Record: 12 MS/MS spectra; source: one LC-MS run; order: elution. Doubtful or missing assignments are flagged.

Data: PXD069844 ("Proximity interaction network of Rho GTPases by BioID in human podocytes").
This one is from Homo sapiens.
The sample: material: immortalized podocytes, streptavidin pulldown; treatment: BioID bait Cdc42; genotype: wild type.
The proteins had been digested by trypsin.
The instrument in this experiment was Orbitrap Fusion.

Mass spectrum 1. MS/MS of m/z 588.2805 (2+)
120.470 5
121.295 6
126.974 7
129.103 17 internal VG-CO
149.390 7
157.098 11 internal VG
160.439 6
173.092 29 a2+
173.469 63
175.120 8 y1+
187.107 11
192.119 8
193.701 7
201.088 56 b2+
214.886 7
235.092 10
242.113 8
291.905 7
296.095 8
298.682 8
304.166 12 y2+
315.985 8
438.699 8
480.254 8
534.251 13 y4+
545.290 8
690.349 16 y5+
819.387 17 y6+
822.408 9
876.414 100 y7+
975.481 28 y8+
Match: AEVGEK[Formyl]TEER, high

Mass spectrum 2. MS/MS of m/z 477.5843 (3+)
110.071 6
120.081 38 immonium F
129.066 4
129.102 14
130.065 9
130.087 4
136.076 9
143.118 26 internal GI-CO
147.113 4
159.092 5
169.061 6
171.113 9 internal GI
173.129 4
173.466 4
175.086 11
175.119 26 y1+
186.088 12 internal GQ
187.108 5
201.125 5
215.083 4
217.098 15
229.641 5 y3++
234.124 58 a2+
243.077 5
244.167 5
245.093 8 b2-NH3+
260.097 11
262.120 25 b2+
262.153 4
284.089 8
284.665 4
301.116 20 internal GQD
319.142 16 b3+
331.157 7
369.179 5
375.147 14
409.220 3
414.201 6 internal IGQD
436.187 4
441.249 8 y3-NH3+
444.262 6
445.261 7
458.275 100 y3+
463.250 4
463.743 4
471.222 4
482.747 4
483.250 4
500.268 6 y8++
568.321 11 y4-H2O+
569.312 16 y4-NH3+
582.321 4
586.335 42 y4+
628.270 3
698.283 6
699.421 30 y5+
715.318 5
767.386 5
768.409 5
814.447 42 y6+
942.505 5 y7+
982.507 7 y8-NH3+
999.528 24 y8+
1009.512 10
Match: NFGIGQDIQPK[Carboxymethyl]R, moderate

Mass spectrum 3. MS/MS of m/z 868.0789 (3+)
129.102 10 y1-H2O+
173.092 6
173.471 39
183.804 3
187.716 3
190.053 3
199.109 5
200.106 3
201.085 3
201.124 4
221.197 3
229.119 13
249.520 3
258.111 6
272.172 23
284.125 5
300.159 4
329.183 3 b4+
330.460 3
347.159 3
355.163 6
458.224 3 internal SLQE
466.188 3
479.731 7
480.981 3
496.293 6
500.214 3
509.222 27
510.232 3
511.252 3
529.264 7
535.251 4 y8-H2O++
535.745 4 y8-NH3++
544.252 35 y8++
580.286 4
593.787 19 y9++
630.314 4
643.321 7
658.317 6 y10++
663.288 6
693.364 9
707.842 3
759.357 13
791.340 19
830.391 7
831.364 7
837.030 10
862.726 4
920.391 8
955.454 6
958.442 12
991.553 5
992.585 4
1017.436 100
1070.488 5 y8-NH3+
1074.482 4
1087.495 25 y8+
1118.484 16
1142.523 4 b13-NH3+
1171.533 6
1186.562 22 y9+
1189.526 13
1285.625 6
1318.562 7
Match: AIGSASEGAQSSLQEVY[Phospho]HKSMTLK, low

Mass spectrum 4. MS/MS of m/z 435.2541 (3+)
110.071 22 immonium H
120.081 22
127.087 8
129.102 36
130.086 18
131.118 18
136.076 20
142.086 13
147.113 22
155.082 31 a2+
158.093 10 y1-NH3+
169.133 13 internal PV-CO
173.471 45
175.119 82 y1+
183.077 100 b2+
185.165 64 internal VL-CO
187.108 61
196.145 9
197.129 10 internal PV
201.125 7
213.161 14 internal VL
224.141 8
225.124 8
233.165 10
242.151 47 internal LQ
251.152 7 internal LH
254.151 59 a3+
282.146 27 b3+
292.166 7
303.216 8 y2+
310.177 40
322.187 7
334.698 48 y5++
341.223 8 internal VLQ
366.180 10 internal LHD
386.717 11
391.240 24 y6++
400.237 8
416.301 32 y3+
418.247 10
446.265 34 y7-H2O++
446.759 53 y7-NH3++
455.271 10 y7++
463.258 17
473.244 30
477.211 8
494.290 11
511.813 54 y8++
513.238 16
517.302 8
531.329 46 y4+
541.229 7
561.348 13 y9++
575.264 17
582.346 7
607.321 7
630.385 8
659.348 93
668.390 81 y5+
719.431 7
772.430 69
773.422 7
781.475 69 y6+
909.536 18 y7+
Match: [Formyl]-GPVLQLHDLKR, moderate

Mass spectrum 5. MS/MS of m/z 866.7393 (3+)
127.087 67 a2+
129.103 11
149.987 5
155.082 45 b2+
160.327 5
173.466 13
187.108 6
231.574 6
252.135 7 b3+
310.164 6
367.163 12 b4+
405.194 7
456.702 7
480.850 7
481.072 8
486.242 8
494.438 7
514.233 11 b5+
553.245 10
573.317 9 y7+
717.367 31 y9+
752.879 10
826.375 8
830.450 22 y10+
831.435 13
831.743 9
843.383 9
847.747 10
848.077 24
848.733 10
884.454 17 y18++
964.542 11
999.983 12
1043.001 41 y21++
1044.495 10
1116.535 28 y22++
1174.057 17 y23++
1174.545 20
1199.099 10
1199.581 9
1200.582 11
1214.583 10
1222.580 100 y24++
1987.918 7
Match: GPPDFS[Formyl]SDEEREPTPVLGSGAAAAGR, very low or GPPDFSS[Formyl]DEEREPTPVLGSGAAAAGR, very low

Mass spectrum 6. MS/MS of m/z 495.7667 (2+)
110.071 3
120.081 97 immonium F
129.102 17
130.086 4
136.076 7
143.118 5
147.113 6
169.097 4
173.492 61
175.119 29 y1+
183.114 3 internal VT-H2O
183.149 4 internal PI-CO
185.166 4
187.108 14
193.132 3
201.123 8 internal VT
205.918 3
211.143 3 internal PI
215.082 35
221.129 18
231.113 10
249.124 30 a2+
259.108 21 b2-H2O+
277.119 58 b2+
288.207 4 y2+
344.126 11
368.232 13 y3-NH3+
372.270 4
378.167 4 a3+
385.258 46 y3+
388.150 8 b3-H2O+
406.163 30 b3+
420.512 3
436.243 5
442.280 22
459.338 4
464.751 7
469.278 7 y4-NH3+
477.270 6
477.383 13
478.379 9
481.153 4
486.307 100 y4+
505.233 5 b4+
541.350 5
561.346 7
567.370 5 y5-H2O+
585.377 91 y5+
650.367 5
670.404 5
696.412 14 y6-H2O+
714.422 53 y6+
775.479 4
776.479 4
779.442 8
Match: [Formyl]-TFEVTPIR, high

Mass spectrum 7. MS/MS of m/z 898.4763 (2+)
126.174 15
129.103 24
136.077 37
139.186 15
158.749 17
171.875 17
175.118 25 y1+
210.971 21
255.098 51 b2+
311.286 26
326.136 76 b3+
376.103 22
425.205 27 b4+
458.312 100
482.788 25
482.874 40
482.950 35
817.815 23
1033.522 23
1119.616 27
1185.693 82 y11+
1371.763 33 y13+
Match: [Formyl]-EPAVGEPAEVTTTVLVR, low

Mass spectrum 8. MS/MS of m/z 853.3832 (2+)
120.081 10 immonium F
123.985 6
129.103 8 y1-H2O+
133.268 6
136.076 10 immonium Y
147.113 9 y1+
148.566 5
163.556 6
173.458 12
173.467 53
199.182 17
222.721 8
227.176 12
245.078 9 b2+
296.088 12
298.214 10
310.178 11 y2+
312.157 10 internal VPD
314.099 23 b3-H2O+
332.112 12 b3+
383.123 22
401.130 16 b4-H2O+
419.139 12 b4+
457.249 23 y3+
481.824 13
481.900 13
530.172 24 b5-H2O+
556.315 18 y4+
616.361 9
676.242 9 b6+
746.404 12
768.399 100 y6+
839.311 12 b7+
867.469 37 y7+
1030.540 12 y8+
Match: [Formyl]-ESSSEQYVPDVFYK, high

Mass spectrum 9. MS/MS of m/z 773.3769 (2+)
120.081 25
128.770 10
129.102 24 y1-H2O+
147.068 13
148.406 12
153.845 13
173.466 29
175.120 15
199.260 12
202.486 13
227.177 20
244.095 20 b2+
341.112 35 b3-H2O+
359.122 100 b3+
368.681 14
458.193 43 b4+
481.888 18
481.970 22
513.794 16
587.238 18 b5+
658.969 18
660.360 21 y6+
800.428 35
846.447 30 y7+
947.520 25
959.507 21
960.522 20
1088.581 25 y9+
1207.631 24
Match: [Formyl]-SQDVELWEGEVVK, high

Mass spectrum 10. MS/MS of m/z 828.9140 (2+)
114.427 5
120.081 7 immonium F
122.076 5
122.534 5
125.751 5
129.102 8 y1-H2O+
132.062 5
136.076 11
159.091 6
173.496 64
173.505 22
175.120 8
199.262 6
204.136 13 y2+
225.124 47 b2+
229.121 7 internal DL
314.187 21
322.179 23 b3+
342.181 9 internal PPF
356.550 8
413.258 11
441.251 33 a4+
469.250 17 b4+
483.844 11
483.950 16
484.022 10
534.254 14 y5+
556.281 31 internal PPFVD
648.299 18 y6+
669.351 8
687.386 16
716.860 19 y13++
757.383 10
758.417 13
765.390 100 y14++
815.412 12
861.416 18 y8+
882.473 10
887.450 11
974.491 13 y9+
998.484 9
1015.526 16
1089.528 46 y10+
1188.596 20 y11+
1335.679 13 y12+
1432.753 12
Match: [Formyl]-VPPFVDLNVNSNEGK, high

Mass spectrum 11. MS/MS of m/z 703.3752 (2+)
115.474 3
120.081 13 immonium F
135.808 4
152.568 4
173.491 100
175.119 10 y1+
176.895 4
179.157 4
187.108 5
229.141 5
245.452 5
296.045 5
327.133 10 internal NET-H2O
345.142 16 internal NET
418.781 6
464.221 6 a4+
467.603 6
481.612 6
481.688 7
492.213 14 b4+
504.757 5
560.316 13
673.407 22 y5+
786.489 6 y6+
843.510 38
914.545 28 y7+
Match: FNETQIK[Carboxymethyl]QALR, very low

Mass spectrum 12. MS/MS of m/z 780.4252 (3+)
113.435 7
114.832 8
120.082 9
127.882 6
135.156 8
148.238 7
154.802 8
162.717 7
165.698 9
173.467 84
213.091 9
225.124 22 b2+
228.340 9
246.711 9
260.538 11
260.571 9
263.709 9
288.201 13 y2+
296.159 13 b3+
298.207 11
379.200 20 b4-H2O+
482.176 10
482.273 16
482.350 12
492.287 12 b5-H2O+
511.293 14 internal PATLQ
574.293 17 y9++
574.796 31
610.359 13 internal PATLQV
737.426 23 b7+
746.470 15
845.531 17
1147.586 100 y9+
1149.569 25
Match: [Formyl]-VPATLQVLQTLPEENYQVLR, low